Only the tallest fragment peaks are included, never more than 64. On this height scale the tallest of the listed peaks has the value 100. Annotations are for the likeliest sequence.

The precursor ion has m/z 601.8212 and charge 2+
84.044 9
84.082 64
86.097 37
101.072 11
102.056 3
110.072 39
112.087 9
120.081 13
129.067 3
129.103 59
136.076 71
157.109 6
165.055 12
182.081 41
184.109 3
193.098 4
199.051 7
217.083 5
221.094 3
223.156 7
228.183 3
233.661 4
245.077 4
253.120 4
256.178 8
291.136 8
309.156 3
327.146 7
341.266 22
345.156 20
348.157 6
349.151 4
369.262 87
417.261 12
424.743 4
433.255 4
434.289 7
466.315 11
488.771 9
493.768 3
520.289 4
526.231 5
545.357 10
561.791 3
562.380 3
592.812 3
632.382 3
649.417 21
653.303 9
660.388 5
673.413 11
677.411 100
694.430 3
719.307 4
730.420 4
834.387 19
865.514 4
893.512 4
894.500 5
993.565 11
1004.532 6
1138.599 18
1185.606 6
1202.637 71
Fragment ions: 84.04 (Q-NH3 immonium), 84.08 (K-NH3 immonium), 86.10 (L/I immonium), 101.07 (Q immonium), 112.09 (R-NH3 immonium), 120.08 (F immonium), 136.08 (Y immonium), 182.08 (y1), 253.12 (y2), 349.15 (internal QGY), 417.26 (b3), 545.36 (b4), 592.81 (precursor-H2O(2+)), 673.41 (b5), 893.51 (b7), 1004.53 (b9-NH3), 1202.64 (precursor)
Interpretation: RIFKQGYGAY (confident)
Modifications: none; Bonds covered: 6 of 9; Protein: Zinc finger protein 462 (ZNF462, Q96JM2); Residues whose order the peaks leave open: R1-F3, G6-Y7

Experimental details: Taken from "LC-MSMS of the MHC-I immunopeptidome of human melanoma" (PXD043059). The sample was obtained from Homo sapiens. The peptides under study were measured in the absence of a protease digestion step. Measurements were performed with orbitrap as the instrument.